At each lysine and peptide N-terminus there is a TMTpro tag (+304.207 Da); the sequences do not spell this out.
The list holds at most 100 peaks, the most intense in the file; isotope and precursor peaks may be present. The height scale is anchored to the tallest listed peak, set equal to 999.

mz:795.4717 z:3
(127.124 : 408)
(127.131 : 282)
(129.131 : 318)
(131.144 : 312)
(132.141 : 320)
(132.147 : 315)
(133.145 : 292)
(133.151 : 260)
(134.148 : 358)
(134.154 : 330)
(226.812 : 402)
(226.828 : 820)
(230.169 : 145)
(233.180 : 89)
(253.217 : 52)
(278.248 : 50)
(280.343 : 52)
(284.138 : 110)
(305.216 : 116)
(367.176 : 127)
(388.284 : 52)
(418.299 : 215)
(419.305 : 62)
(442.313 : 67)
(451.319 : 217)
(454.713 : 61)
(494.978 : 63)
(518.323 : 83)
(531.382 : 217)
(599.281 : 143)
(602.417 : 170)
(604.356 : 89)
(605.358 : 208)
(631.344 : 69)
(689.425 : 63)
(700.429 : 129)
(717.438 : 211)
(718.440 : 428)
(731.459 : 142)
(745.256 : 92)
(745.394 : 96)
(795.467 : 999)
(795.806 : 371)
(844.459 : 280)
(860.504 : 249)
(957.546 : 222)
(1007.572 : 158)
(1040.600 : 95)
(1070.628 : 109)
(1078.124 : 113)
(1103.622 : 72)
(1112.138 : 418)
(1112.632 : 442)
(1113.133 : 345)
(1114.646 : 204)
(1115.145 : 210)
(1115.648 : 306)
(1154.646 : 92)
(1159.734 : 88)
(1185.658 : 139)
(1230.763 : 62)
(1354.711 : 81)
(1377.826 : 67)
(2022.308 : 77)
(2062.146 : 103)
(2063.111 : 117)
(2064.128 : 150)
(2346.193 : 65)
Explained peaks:
- reporter, 127.124
- reporter, 127.131
- reporter, 129.131
- reporter, 131.144
- reporter, 132.141
- reporter, 132.147
- reporter, 133.145
- reporter, 133.151
- reporter, 134.148
- reporter, 134.154
- whole tag, 305.216
- b1, 418.299
- b1 iso1, 419.305
- y2++, 442.313
- y1, 451.319
- b2, 531.382
- b3, 602.417
- y6++, 689.425
- b4, 731.459
- precursor+++, 795.467
- precursor+++ iso1, 795.806
- b5, 860.504
- b6, 1007.572
- b7, 1154.646
- y4, 1159.734
- y5, 1230.763
- b9, 1354.711
- y6, 1377.826
Assignment: LLAEEFFAEFKK [high, 99%]
Formula: C96[13C]21H181N17[15N]6O28
Monoisotopic mass: 2383.3973 Da
Precursor mass error: -1.7 ppm
Cleavages seen: 11 of 11
Source protein: 6-carboxy-5,6,7,8-tetrahydropterin synthase (Bd1864, Q6MLZ0)
Neutral mass: 2383.393 Da
Further peaks fit a co-eluting peptide: AAASLPWTVDILVNNAGITR (3+, m/z 796.12): b3 518.323, b4 605.358, b5 718.440, y7 745.394, y8 844.459, y9 957.546, y10 1070.628, y11 1185.658

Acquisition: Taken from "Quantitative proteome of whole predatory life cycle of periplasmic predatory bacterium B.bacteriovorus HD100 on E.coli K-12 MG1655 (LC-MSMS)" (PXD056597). Material from Bdellovibrio bacteriovorus HD100 was analysed. Conditions of this sample: strain: HD100 and K-12 MG1655; material: cell pellet; genotype: wild type; medium: Ca/HEPES buffer. Digestion: trypsin. For these measurements the instrument was Orbitrap Fusion Lumos.